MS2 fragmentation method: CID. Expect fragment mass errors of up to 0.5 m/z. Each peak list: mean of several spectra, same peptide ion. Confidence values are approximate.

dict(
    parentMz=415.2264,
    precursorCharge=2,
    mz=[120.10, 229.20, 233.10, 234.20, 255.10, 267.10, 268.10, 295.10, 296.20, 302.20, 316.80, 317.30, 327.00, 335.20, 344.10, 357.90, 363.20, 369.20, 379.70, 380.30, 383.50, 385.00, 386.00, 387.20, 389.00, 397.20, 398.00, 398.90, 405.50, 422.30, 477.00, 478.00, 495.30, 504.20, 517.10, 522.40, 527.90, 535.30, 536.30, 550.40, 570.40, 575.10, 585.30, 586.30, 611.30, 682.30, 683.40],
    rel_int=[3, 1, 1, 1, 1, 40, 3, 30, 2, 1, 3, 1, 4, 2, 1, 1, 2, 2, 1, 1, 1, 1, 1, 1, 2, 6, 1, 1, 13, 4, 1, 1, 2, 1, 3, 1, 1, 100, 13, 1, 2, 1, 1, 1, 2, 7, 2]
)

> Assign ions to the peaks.
422.30,y4
535.30,y5
682.30,y6
295.10,b2
267.10,a2
536.30,y5 isotope

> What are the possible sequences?
FFISTSK (99%)

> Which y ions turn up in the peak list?
y4, y5 and y6.